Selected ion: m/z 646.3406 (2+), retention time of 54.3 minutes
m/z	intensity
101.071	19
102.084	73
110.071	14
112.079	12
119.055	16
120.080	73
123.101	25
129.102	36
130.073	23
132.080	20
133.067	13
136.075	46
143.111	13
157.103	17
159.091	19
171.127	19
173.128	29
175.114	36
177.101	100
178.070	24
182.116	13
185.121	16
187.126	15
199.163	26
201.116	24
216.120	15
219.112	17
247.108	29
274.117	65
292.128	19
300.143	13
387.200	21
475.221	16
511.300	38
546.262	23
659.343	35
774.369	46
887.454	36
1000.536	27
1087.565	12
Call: [Carbamidomethyl]-FSLIDLAGNER (fairly high, 85%)
Modifications: carbamidomethylation on the N-terminus
Theoretical neutral mass: 1290.6568 Da
Precursor mass error: +7.6 ppm
Share of listed intensity explained: 42%
Cleavages seen: 7 of 10
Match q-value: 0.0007
Protein: Kinesin-like protein KIF2A (Kif2a, P28740)
Protein positions: 452-462
Ion assignments:
101.071	19	none
102.084	73	none
110.071	14	none
112.079	12	none
119.055	16	none
120.080	73	immonium F
123.101	25	none
129.102	36	none
130.073	23	none
132.080	20	none
133.067	13	none
136.075	46	none
143.111	13	none
157.103	17	none
159.091	19	none
171.127	19	none
173.128	29	none
175.114	36	none
177.101	100	a1+
178.070	24	none
182.116	13	none
185.121	16	none
187.126	15	none
199.163	26	none
201.116	24	none
216.120	15	none
219.112	17	none
247.108	29	none
274.117	65	b2-H2O+
292.128	19	b2+
300.143	13	none
387.200	21	b3-H2O+
475.221	16	y4+
511.300	38	none
546.262	23	y5+
659.343	35	y6+
774.369	46	y7+
887.454	36	y8+
1000.536	27	y9+
1087.565	12	y10+

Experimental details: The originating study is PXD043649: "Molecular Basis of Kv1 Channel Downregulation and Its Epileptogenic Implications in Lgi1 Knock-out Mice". Sample source (organism): Mus musculus. Conditions of this sample: extract: anti-Kv1.2 immunoprecipitate (CHAPS-solubilised). Proteins were subjected to digestion with trypsin. The spectra were recorded on Q Exactive.